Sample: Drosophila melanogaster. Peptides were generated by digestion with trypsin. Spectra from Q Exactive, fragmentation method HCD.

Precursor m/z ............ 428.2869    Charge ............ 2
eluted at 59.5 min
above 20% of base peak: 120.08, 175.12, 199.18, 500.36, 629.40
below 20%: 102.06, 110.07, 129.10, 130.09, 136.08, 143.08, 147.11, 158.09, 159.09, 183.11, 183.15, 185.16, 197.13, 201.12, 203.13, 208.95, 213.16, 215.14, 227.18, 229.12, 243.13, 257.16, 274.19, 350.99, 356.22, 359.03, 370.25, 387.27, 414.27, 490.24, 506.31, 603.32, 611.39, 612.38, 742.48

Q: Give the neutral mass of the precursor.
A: It comes to 854.559 Da, via (m/z − 1.00728) × 2.

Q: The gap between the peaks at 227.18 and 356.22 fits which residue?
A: The two peaks differ by 129.04; this matches glutamate (E), residue mass 129.04.

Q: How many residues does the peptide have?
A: 7 residues long.

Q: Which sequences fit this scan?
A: LIELLVR
Certainty: 0.99

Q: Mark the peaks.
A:
* 175.12 = y1
* 274.19 = y2
* 387.27 = y3
* 500.36 = y4
* 629.40 = y5
* 742.48 = y6
* 227.18 = b2
* 356.22 = b3
* 158.09 = y1-17
* 257.16 = y2-17
* 370.25 = y3-17
* 611.39 = y5-18
* 199.18 = a2
* 185.16 = int LV-28
* 213.16 = int LV
* 215.14 = int IE-28
* 243.13 = int IE
* 102.06 = imm E

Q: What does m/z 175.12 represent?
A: Assignment for m/z 175.12: y1, i.e. the last residue (R), charge 1+.

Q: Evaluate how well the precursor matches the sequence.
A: The deviation from the calculated m/z of 428.2867 is +0.4 ppm.

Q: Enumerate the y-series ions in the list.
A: y1, y2, y3, y4, y5 and y6.

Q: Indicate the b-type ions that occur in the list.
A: b2 and b3.